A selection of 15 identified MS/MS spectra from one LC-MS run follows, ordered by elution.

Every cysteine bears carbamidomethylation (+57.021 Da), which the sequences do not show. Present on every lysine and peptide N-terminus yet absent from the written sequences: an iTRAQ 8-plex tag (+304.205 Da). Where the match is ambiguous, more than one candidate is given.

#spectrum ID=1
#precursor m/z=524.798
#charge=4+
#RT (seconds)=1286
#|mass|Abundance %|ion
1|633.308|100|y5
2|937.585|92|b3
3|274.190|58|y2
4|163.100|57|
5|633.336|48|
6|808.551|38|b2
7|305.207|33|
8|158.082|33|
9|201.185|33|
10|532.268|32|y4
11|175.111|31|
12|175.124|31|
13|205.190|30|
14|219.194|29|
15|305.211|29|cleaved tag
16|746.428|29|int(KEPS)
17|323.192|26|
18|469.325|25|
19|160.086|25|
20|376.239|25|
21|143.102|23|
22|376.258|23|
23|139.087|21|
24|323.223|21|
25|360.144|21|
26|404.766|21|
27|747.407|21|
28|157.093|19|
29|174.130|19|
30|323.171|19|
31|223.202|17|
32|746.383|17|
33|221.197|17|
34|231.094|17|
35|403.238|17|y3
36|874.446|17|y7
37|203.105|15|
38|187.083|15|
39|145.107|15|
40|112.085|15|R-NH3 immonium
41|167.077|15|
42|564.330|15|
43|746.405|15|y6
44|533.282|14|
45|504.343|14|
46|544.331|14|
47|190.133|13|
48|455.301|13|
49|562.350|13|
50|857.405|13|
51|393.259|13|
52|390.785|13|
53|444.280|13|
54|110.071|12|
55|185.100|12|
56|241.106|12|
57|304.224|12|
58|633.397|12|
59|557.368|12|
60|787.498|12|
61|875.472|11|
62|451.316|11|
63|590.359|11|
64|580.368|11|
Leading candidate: AKEPSTQITEEVR (confident, 99%)
PTMs: only the fixed ones; Intensity explained: 30%; Bonds covered: 8 of 12; From protein: Inositol 1,4,5-trisphosphate receptor (ITPR1, A0ABI7W0Q8); Protein positions: 1900-1912; Organism: Felis catus; Measured neutral mass: 2095.163 Da

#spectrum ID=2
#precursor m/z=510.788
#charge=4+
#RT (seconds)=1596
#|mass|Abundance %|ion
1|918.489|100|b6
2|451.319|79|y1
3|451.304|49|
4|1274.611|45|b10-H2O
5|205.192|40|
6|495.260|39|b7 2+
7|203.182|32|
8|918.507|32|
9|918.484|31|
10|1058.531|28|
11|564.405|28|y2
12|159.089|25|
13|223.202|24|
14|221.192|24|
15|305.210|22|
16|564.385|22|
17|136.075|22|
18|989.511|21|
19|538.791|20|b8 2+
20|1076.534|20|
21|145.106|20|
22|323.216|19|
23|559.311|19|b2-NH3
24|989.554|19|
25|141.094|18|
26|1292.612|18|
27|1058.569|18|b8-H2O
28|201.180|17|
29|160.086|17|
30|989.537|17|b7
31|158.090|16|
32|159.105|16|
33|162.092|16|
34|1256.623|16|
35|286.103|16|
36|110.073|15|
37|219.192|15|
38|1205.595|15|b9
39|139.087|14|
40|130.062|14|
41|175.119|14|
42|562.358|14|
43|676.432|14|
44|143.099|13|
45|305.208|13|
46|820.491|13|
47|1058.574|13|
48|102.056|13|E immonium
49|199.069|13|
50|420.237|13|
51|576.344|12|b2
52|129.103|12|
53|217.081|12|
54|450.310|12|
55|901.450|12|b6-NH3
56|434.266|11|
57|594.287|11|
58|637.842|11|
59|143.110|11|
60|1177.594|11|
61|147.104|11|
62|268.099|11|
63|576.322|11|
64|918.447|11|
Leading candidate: RDVAGDASESALLK (probable, 90%)
PTMs: only the fixed ones; Intensity explained: 31%; Bonds covered: 7 of 13; From protein: Sodium/potassium-transporting ATPase subunit alpha (LOC101083636, A0ABI7YVU7); Protein positions: 436-449; Organism: Felis catus; Measured neutral mass: 2039.123 Da

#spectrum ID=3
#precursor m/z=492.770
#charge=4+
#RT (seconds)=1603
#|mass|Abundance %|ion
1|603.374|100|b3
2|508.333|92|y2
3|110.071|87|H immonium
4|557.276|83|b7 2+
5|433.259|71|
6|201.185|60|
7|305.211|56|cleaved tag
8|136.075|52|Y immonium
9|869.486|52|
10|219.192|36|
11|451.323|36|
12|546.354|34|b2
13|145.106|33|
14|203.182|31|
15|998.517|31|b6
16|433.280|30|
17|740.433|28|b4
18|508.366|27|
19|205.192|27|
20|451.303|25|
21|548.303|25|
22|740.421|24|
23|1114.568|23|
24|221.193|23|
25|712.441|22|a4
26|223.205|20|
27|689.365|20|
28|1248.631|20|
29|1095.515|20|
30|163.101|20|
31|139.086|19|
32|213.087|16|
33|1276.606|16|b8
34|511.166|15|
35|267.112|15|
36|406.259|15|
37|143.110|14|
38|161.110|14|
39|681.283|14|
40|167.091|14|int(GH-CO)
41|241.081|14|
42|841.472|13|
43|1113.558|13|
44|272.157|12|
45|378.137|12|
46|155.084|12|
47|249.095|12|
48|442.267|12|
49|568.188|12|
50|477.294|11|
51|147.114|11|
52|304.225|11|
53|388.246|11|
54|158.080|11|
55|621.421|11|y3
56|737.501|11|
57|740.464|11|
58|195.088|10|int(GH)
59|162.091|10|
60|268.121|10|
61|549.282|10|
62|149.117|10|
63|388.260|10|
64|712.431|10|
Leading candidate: QLGHEEDYALGK (confident, 99%)
PTMs: only the fixed ones; Intensity explained: 39%; Bonds covered: 8 of 11; Measured neutral mass: 1967.051 Da

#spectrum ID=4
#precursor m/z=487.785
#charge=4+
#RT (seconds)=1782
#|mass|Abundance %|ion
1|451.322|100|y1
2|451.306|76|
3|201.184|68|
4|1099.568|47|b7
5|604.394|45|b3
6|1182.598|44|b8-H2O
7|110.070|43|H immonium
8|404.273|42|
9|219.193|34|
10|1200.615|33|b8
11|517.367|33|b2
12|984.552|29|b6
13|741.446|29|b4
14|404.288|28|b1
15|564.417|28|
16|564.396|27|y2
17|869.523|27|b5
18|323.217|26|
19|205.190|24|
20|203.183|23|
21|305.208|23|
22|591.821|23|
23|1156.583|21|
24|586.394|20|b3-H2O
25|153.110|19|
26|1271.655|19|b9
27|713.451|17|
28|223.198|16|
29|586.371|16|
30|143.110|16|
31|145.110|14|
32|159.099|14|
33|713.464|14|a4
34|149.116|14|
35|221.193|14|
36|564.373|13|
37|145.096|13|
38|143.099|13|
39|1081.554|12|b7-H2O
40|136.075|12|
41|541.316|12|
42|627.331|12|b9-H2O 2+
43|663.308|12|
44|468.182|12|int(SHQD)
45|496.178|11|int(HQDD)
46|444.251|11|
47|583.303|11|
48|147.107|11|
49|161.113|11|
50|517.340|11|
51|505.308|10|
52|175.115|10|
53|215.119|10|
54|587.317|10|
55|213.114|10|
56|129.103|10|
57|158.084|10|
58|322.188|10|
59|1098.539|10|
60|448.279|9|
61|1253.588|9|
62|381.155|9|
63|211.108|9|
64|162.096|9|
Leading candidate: VLSHQDDTALLK (confident, 99%)
PTMs: only the fixed ones; Intensity explained: 43%; Bonds covered: 11 of 11; From protein: Cullin-5 (CUL5, G1FQD7); Protein positions: 80-91; Organism: Felis catus; Measured neutral mass: 1947.111 Da

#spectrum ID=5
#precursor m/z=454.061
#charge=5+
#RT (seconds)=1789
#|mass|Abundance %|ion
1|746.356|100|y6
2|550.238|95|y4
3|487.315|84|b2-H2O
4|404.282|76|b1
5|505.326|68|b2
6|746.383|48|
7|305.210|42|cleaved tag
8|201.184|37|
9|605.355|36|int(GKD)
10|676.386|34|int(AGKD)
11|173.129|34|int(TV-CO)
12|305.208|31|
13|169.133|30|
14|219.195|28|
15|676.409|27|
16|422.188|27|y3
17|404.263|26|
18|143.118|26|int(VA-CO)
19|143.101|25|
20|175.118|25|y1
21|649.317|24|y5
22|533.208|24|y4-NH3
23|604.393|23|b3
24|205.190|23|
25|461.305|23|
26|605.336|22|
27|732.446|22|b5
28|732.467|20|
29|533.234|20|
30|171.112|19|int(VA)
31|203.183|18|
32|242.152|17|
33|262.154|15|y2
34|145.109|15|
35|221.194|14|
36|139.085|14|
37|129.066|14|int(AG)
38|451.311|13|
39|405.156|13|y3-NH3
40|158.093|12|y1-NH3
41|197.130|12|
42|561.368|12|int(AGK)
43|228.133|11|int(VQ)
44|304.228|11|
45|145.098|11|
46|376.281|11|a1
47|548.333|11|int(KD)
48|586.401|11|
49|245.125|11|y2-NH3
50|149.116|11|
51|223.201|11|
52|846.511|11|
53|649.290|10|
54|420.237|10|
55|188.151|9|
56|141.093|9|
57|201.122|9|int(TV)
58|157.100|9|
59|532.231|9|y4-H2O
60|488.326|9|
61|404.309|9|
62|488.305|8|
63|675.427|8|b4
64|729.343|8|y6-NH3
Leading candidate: VTVAGLAGKDPVQCSR (confident, 99%)
PTMs: only the fixed ones; Intensity explained: 60%; Bonds covered: 11 of 15; From protein: DJ-1/PfpI domain-containing protein (PARK7, A0ABI7ZWL6); Protein positions: 33-48; Organism: Felis catus; Measured neutral mass: 2265.269 Da

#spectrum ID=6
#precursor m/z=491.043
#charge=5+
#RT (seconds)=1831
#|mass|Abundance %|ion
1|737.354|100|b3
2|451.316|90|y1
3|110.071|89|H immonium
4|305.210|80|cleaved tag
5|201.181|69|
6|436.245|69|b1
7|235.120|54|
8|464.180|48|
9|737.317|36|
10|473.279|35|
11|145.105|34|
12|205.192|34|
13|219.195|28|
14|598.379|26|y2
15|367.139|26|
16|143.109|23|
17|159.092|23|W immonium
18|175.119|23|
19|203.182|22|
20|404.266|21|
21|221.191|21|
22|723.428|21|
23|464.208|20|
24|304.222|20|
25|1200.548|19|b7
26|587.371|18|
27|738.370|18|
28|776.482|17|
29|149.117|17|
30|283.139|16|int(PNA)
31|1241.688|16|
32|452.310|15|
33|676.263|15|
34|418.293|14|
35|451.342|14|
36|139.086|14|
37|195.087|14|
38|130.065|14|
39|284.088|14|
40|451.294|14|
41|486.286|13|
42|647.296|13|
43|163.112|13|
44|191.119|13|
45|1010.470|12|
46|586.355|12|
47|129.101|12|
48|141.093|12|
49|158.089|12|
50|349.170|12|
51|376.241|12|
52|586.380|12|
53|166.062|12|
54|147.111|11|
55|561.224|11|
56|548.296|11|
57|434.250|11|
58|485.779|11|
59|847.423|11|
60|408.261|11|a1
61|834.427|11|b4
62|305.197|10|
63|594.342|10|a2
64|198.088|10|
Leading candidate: MWDPHNDPNAQGDAFK (probable, 90%)
PTMs: only the fixed ones; Intensity explained: 35%; Bonds covered: 6 of 15; From protein: U1 small nuclear ribonucleoprotein 70 kDa (SNRNP70, A0ABI7YGJ2); Protein positions: 88-103; Organism: Felis catus; Measured neutral mass: 2450.179 Da

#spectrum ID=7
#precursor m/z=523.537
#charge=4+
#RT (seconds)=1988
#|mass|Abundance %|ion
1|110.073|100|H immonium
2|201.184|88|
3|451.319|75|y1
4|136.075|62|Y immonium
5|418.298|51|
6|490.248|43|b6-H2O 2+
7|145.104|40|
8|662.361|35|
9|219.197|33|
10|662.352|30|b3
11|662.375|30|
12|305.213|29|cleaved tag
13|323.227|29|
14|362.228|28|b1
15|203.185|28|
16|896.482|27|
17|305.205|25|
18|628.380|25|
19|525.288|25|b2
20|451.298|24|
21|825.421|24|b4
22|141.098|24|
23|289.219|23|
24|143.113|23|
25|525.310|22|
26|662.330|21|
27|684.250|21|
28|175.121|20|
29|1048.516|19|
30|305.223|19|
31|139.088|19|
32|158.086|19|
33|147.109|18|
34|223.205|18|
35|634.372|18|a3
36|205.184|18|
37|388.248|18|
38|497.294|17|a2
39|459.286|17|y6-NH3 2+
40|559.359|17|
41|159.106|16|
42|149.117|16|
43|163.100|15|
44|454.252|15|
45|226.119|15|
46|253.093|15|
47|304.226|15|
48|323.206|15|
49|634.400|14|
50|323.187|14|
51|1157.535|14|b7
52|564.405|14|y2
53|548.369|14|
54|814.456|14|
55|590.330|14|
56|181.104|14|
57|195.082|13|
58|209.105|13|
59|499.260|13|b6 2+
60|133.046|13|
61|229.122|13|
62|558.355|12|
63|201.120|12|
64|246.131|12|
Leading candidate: GYHYATCLEGALK (probable, 90%)
PTMs: only the fixed ones; Intensity explained: 33%; Bonds covered: 8 of 12; From protein: glutamine--fructose-6-phosphate transaminase (isomerizing) (GFPT1, A0ABI7ZBA2); Protein positions: 574-586; Organism: Felis catus; Measured neutral mass: 2090.119 Da

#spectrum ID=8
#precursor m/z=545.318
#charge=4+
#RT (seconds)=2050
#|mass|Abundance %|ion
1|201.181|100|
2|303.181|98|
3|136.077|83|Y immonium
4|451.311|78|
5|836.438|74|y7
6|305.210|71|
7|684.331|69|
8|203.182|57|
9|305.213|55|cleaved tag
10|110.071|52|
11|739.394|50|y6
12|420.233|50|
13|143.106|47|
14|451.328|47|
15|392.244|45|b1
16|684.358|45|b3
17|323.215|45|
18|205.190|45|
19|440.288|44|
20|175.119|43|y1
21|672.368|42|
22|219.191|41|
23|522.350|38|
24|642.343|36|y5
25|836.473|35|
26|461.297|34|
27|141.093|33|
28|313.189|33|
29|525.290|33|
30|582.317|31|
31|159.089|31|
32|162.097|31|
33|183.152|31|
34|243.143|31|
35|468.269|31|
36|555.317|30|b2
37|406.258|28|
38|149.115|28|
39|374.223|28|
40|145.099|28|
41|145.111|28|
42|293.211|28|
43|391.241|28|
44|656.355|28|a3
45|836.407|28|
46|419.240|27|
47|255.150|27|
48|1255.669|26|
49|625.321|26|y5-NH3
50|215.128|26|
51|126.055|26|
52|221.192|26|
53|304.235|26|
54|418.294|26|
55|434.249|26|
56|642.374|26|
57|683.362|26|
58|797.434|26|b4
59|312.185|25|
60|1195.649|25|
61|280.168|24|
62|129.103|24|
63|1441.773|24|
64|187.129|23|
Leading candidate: SYELLKPPPICPR (confident, 99%)
PTMs: only the fixed ones; Intensity explained: 22%; Bonds covered: 8 of 12; From protein: C2H2-type domain-containing protein (IKZF3, A0ABI7Z9K6); Protein positions: 424-436; Organism: Felis catus; Measured neutral mass: 2177.243 Da

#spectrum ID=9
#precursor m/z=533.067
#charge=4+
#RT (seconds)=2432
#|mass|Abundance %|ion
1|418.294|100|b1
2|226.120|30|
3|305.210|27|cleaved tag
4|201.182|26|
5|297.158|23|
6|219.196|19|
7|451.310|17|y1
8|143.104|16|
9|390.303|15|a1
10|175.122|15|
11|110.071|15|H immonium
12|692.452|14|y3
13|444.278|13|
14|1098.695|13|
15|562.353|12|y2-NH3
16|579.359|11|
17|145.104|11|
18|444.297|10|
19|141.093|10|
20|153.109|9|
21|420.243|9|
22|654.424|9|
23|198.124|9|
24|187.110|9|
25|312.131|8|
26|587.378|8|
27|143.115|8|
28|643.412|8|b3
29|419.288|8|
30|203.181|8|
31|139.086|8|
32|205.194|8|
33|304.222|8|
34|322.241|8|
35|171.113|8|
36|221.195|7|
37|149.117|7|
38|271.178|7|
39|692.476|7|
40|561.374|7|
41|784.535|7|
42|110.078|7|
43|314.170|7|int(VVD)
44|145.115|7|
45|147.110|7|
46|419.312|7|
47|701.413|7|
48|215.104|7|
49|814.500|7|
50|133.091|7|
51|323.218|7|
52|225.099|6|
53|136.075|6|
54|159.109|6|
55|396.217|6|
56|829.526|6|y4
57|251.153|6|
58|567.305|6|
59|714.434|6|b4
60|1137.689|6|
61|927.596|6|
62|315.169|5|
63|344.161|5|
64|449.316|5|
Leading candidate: IPQAVVDVSSHLQK (probable, 90%)
PTMs: only the fixed ones; Intensity explained: 32%; Bonds covered: 6 of 13; From protein: LRRC8 pannexin-like TM region domain-containing protein (LRRC8A, A0ABI7Z0R3); Protein positions: 511-524; Organism: Felis catus; Measured neutral mass: 2128.239 Da

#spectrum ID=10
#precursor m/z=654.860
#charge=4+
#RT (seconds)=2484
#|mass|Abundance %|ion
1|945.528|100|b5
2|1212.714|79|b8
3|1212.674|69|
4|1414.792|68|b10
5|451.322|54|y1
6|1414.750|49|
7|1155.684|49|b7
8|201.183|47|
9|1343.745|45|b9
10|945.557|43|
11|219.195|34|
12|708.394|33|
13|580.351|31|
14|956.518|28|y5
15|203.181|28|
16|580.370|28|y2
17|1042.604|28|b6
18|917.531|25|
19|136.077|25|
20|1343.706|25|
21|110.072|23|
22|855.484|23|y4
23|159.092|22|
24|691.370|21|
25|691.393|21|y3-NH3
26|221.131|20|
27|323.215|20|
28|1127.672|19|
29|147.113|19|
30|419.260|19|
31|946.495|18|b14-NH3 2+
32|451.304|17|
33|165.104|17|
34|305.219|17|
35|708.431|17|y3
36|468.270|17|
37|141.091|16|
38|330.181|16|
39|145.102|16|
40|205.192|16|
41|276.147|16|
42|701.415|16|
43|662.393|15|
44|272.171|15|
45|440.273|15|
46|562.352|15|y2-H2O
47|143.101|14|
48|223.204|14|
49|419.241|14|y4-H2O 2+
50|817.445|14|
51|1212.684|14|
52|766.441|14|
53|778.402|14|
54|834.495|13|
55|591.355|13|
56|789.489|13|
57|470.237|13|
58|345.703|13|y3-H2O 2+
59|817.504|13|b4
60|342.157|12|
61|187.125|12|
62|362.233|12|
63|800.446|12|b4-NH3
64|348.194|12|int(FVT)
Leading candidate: RVQEQPLGMAFVTFQEK (confident, 99%)
PTMs: only the fixed ones; Intensity explained: 40%; Bonds covered: 12 of 16; From protein: Transmembrane protein 63A (TMEM63A, A0ABI7WR81); Protein positions: 375-391; Organism: Felis catus; Measured neutral mass: 2615.411 Da

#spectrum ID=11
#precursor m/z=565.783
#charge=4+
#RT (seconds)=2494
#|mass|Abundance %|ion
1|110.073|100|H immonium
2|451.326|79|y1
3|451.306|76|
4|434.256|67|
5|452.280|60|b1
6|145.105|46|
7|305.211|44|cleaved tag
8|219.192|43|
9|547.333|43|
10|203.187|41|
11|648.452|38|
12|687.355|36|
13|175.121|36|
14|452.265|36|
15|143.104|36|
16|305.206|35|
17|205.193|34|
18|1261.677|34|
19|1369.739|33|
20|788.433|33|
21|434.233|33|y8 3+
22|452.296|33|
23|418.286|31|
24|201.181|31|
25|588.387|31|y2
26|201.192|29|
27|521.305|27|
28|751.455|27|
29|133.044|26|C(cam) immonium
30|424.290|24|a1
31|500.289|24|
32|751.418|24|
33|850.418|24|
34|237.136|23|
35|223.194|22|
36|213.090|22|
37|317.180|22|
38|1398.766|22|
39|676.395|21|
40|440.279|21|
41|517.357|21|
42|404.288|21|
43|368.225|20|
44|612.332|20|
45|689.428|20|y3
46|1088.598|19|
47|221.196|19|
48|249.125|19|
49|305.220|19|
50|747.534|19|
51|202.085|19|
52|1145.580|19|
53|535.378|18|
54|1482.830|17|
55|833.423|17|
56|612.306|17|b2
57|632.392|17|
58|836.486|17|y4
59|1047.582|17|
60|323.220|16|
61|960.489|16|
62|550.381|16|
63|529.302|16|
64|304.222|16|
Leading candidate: FCFSNEFSTFTHK (confident, 99%)
PTMs: only the fixed ones; Intensity explained: 24%; Bonds covered: 7 of 12; From protein: GOLD domain-containing protein (TMED7, A0ABI7Y1Z9); Protein positions: 108-120; Organism: Felis catus; Measured neutral mass: 2259.103 Da

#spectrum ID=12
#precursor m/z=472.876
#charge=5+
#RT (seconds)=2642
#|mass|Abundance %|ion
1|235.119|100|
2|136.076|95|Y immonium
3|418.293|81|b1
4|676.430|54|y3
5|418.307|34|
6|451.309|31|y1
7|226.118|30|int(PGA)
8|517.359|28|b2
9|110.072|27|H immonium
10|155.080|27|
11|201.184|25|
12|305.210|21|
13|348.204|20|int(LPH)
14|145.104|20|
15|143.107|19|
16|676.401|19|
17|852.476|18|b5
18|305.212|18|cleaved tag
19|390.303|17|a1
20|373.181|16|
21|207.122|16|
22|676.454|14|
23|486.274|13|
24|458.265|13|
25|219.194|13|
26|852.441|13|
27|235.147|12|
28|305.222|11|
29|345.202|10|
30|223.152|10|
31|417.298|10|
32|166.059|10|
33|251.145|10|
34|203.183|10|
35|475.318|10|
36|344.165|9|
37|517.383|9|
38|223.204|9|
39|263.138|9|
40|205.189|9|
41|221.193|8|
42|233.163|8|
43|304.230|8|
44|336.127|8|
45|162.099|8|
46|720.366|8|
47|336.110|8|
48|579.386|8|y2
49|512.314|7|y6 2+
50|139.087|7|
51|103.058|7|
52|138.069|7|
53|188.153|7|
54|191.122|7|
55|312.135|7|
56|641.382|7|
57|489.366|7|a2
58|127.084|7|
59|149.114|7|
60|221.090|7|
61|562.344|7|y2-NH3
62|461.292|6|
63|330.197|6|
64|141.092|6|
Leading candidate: IVYGDPGAFLPHLPQK (probable, 90%)
PTMs: only the fixed ones; Intensity explained: 41%; Bonds covered: 7 of 15; From protein: Ring finger protein 213 (RNF213, A0ABI7Z923); Protein positions: 4785-4800; Organism: Felis catus; Measured neutral mass: 2359.344 Da

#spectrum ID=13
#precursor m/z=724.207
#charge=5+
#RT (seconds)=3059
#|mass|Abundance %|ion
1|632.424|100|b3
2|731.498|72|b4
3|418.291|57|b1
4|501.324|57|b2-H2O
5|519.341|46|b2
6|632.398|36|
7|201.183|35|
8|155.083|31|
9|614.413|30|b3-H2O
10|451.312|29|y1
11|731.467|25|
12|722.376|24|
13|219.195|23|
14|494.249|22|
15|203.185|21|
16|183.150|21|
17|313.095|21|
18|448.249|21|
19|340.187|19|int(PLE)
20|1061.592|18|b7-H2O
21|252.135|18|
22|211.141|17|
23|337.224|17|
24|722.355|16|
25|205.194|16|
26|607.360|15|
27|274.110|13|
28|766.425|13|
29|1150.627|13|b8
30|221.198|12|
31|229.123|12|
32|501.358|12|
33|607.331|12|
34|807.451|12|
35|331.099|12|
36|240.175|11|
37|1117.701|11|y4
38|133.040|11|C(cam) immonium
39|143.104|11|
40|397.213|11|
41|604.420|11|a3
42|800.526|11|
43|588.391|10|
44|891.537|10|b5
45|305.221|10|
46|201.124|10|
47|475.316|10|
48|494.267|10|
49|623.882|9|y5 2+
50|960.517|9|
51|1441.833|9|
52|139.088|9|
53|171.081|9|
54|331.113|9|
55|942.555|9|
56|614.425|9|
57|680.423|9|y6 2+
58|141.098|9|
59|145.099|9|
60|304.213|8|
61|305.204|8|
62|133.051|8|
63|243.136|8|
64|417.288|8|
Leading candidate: LTLVCSTAPGPLELDLTGDLESFKK (probable, 90%)
PTMs: only the fixed ones; Intensity explained: 42%; Bonds covered: 10 of 24; From protein: Rho GDP-dissociation inhibitor 1 (ARHGDIA, A0ABI7YR66); Protein positions: 131-155; Organism: Felis catus; Measured neutral mass: 3615.999 Da

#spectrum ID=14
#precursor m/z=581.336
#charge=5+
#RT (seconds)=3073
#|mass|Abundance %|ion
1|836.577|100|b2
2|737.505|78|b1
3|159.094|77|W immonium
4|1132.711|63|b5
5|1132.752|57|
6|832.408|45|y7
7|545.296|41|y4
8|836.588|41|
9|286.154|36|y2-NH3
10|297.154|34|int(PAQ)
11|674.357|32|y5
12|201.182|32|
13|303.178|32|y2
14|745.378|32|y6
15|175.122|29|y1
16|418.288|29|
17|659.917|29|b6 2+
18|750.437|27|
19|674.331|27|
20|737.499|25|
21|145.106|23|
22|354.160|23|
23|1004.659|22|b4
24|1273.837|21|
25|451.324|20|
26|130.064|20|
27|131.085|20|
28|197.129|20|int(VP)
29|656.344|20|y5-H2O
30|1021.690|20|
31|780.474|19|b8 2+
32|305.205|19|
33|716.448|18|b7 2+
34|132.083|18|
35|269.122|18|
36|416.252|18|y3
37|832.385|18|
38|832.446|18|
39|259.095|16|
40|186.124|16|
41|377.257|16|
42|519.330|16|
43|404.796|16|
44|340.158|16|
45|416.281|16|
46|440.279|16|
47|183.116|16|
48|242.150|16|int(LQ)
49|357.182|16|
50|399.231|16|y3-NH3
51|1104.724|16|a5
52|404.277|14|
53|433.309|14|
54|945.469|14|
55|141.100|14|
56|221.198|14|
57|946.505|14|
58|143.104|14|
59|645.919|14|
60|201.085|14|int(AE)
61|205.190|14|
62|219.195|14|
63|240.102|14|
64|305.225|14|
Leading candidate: KVPAQWLQEVGILSAEELQR (confident, 99%)
PTMs: only the fixed ones; Intensity explained: 50%; Bonds covered: 14 of 19; From protein: Plectin (PYGM, A0ABI7VTX6); Protein positions: 3038-3057; Organism: Felis catus; Measured neutral mass: 2901.644 Da

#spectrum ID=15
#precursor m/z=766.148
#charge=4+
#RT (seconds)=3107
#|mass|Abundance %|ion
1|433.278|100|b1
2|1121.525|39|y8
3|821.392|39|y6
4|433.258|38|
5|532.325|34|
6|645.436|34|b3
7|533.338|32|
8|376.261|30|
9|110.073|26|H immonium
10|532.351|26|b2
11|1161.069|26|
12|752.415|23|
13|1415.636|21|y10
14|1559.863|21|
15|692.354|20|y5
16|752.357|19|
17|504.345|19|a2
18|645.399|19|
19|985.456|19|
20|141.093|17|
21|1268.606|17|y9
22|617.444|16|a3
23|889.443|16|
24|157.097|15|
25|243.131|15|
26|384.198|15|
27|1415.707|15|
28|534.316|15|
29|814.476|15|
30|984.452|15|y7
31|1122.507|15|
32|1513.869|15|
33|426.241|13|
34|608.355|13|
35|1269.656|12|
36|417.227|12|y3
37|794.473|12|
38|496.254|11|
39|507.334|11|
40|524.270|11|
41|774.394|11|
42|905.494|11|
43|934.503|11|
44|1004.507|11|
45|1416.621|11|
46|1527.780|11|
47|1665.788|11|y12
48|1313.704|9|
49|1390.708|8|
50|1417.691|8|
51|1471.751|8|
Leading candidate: QVLPPSELLDHLFFHYEFQNQR (probable, 90%)
PTMs: only the fixed ones; Intensity explained: 40%; Bonds covered: 11 of 21; From protein: NLR family member X1 (NLRX1, A0ABI7XRU9); Protein positions: 849-870; Organism: Felis catus; Measured neutral mass: 3060.563 Da

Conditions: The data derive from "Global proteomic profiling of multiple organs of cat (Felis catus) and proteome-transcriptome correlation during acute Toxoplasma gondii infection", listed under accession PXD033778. Sample: Felis catus. The sample: time: 7 days post-infection. Proteins were digested with trypsin. Measurements were performed with TripleTOF 5600 as the instrument.